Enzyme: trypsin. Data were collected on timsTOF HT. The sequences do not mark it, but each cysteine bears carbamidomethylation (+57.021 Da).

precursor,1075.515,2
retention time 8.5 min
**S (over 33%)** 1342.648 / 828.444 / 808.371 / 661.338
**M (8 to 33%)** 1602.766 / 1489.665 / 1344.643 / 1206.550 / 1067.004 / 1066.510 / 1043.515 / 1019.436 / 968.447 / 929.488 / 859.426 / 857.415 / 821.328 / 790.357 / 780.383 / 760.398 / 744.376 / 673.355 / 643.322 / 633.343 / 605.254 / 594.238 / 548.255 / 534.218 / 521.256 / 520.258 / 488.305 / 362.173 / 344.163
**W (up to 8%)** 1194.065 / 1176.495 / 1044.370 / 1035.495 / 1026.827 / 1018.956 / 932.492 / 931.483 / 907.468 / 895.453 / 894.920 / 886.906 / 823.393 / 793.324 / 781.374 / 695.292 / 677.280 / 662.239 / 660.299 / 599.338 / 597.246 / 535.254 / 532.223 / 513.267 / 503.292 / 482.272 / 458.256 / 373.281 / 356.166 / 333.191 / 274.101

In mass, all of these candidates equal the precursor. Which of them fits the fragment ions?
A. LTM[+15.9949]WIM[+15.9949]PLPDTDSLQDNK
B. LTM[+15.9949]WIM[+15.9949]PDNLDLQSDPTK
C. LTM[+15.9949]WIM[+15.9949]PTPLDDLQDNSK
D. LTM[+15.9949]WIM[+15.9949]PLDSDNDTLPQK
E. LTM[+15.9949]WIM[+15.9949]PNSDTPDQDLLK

It is E, LTM[+15.9949]WIM[+15.9949]PNSDTPDQDLLK. Matched b and y fragment ions: 10 for A, 10 for B, 10 for C, 10 for D and 14 for E.

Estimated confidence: very high
Identified fragments:
b3-H2O+ 344.16
b3+ 362.17
y3+ 373.28
y4+ 488.31
a4+ 520.26
b4+ 548.26
int(M[+15.9949]WIM[+15.9949]) 594.24
y5-NH3+ 599.34
a5+ 633.34
b5-H2O+ 643.32
b5+ 661.34
b6-CH4SO+ 744.38
b6-H2O+ 790.36
b6+ 808.37
y7+ 828.44
y15++ 894.92
y8+ 929.49
y16++ 968.45
y17++ 1018.96
precursor-CH4SO++ 1043.52
precursor-H2O++ 1066.51
precursor-NH3++ 1067.00
y12+ 1342.65
y13+ 1489.67
y14+ 1602.77